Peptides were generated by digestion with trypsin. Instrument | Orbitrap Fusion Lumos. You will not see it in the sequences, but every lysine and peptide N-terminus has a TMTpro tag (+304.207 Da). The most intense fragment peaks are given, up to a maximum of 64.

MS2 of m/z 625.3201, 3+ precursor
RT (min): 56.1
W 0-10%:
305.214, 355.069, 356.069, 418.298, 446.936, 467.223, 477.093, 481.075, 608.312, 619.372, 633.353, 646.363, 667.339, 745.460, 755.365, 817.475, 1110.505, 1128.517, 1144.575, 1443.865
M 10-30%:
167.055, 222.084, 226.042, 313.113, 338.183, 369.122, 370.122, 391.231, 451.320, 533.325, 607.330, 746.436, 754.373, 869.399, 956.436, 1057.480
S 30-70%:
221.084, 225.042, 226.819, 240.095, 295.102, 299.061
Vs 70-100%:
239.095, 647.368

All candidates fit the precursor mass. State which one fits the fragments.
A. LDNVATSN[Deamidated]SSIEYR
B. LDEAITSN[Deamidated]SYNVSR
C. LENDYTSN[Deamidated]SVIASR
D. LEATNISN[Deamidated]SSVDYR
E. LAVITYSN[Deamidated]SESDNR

Candidate A. Matched b and y ions by option: 13 for A, 2 for B, 1 for C, 2 for D and 1 for E.

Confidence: secure
Fragment annotation:
- 647.368: b3
- 754.373: y6
- 533.325: b2
- 869.399: y7
- 956.436: y8
- 1057.480: y9
- 338.183: y2
- 746.436: b4
- 667.339: y5
- 418.298: b1
- 1128.517: y10
- 1110.505: y10-H2O
- 817.475: b5
- 619.372: a3
- 305.214: cleaved tag
- 467.223: y3